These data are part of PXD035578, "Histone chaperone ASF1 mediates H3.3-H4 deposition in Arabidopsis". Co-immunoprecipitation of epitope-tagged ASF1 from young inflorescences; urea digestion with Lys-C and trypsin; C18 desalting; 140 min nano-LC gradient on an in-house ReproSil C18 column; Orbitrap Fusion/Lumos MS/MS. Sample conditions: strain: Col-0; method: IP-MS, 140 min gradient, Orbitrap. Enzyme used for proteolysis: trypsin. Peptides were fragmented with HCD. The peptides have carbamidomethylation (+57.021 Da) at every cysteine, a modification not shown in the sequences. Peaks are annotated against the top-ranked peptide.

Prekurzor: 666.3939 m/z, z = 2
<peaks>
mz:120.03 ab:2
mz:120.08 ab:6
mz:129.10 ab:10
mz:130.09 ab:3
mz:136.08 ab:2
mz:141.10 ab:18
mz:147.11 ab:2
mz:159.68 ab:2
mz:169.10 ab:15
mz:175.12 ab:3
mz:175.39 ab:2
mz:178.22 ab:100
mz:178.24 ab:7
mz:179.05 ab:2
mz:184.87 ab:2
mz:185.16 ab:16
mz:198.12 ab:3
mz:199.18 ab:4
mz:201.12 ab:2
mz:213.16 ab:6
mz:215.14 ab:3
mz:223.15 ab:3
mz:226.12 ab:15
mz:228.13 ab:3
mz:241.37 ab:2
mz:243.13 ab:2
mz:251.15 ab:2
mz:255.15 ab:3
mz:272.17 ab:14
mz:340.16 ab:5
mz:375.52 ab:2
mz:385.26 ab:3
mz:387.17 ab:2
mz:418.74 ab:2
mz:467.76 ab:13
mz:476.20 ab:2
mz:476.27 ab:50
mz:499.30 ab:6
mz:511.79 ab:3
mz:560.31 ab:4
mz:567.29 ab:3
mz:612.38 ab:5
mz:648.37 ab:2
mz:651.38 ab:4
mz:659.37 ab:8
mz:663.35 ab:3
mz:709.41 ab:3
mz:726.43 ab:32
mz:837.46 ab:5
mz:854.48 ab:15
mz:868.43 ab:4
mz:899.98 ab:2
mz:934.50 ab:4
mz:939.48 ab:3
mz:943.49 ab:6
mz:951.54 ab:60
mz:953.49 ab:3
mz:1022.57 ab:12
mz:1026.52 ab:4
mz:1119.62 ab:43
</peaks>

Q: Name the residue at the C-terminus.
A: The residue is arginine (R).

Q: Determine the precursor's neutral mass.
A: First m/z − 1.00728, then × 2: 1330.773 Da.

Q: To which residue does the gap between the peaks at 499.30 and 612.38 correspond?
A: The match is leucine or isoleucine (L/I): gap 113.08, residue mass 113.08.

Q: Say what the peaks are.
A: 175.12 y1+; 272.17 y2+; 385.26 y3+; 499.30 y4+; 612.38 y5+; 726.43 y6+; 854.48 y7+; 951.54 y8+; 476.27 y8++; 1022.57 y9+; 511.79 y9++; 1119.62 y10+; 560.31 y10++; 213.16 b2+; 255.15 y2-NH3+; 709.41 y6-NH3+; 837.46 y7-NH3+; 934.50 y8-NH3+; 467.76 y8-NH3++; 185.16 a2+; 141.10 int(PA-CO); 169.10 int(PA); 198.12 int(PQ-CO); 226.12 int(PQ); 228.13 int(NL); 340.16 int(PQN); 567.29 int(PQNLN)

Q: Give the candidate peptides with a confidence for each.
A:
  VIPAPQNLNIPR [0.99]

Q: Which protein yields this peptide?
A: Ubinuclein-1 (UBN1, Q8RX78), residues 664 to 675; it is shared, with other genes numbering 4.

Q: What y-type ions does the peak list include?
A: y1, y2, y3, y4, y5, y6, y7, y8, y9 and y10.

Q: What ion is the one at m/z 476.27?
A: The peak at m/z 476.27 is assigned to y8++, which represents the last 8 residues (PQNLNIPR), charge 2+.